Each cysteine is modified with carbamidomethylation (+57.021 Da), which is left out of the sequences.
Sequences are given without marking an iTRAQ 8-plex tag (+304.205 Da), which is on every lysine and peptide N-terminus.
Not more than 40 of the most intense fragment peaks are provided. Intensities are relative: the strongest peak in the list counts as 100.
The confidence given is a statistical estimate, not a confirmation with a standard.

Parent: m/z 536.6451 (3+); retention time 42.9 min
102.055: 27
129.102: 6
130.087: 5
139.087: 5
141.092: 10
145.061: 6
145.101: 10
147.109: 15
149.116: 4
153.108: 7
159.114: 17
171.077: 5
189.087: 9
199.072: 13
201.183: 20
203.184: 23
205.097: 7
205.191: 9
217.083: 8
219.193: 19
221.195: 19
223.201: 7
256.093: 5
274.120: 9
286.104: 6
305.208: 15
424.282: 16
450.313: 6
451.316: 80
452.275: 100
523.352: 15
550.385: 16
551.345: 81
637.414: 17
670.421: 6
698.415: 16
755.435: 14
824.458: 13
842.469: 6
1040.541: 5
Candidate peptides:
- FVFGSESVK: 99%
Modifications: only the fixed ones
Molecular formula: C61[13C]14H118N16[15N]2O20
Precursor mass error: -2.8 ppm
Cleavages seen: 8 of 8
Protein match: E3 SUMO-protein ligase RanBP2 (RANBP2, A0A452EEB3)
Residues: 2376-2384
Neutral mass: 1606.913 Da
Stretches of unproven order: none
Annotated peaks:
102.055: 27 = imm E
129.102: 6 = ?
130.087: 5 = ?
139.087: 5 = ?
141.092: 10 = ?
145.061: 6 = internal-GS
145.101: 10 = ?
147.109: 15 = ?
149.116: 4 = ?
153.108: 7 = ?
159.114: 17 = ?
171.077: 5 = ?
189.087: 9 = internal-SE-CO
199.072: 13 = internal-SE-H2O
201.183: 20 = ?
203.184: 23 = ?
205.097: 7 = internal-FG
205.191: 9 = ?
217.083: 8 = internal-SE
219.193: 19 = ?
221.195: 19 = ?
223.201: 7 = ?
256.093: 5 = ?
274.120: 9 = ?
286.104: 6 = ?
305.208: 15 = ?
424.282: 16 = a1
450.313: 6 = ?
451.316: 80 = y1
452.275: 100 = b1
523.352: 15 = a2
550.385: 16 = y2
551.345: 81 = b2
637.414: 17 = y3
670.421: 6 = a3
698.415: 16 = b3
755.435: 14 = b4
824.458: 13 = b5-H2O
842.469: 6 = b5
1040.541: 5 = b7-H2O

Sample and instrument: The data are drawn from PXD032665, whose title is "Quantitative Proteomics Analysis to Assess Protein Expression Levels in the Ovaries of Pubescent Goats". The sample was taken from Capra hircus. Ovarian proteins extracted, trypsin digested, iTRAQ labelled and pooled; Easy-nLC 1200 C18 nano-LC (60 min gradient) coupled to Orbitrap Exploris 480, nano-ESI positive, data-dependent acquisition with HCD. Conditions of this sample: strain: Anhui white goat; material: ovary; itraq mix: prepubertal and pubertal ovaries. The proteins were cleaved with trypsin.